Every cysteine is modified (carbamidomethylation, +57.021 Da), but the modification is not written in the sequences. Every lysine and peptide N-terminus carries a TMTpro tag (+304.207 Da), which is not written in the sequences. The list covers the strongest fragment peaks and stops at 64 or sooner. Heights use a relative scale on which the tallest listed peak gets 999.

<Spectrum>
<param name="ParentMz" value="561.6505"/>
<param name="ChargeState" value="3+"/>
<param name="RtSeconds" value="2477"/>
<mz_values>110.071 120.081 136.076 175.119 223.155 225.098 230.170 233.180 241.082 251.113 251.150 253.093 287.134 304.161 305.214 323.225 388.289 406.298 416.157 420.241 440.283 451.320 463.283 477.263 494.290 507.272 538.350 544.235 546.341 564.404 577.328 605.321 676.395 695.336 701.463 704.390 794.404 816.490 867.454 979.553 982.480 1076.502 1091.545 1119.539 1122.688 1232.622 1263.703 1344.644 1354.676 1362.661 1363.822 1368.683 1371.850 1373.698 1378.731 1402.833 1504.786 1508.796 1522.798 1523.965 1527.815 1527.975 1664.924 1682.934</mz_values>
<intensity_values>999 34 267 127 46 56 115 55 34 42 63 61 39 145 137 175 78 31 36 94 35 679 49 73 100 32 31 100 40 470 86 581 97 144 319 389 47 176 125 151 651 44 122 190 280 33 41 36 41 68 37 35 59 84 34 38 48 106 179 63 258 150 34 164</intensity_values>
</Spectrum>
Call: DGQVYDHLK
Reliability: secure, 99%
Elemental formula: C63[13C]14H121N15[15N]4O22; Calculated monoisotopic mass: 1681.9285 Da; Mass error: +0.7 ppm; Intensity explained: 67%; Bonds covered: 8 of 8; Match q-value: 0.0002; Precursor neutral mass: 1681.930 Da; Order not fixed by the main ion series: none
Fragment matches:
  451.320 y1+
  564.404 y2+
  701.463 y3+
  816.490 y4+
  979.553 y5+
  1263.703 y8+
  420.241 b1+
  477.263 b2+
  605.321 b3+
  704.390 b4+
  867.454 b5+
  982.480 b6+
  1119.539 b7+
  1232.622 b8+
  577.328 a3+
  676.395 a4+
  1091.545 a7+
  1682.934 p+
  223.155 internal-HL-CO
  225.098 internal-DH-CO
  251.150 internal-HL
  253.093 internal-DH
  416.157 internal-YDH
  110.071 imm H
  136.076 imm Y
  305.214 intact tag

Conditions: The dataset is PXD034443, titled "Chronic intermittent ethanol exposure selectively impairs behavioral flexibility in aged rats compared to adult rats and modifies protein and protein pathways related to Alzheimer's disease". The sample comes from Rattus norvegicus. Recorded for this sample: material: hippocampus; time: young adult (8 weeks old at start); tmt mix: ethanol gavage and water gavage rats; fraction: 21. The proteins underwent trypsin digestion. Which instrument? Q Exactive HF.